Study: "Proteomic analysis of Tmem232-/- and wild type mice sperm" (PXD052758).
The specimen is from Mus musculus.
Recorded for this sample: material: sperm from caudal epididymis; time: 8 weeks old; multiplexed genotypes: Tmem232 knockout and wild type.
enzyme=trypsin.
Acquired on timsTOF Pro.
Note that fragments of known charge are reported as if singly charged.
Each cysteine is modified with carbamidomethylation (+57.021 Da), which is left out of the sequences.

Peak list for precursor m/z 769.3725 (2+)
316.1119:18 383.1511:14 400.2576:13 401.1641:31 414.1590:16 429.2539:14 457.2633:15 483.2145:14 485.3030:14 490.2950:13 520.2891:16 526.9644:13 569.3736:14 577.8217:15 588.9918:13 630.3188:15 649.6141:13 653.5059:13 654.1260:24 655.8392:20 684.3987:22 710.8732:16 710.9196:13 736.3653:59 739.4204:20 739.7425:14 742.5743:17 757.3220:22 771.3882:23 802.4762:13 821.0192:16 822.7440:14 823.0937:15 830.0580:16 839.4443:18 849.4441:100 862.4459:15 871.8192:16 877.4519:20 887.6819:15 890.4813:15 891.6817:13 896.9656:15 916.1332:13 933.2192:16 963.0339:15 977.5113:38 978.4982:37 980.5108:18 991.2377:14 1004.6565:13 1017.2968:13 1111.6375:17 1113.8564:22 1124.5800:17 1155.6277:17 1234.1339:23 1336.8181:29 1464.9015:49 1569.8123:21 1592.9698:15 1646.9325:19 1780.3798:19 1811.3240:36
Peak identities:
m/z 490.2950: y4
m/z 736.3653: y6 +MD
m/z 849.4441: y7 +L
m/z 977.5113: y8 +Q
m/z 1124.5800: y9 +F
m/z 414.1590: b3 +YSY
Candidate sequences:
- YSYFQLMDTLTR | highly likely
PTMs: none; Molecular formula: C70H104N16O21S; Mass error: +1.4 ppm; Explained intensity: 19%; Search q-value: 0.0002; Protein: Bifunctional peptidase and (3S)-lysyl hydroxylase Jmjd7 (Jmjd7, P0C872); Location: 300-311; Species: Mus musculus; Neutral mass: 1536.730 Da; Order not fixed by the main ion series: Y1-Y3, M7-D8, T9-R12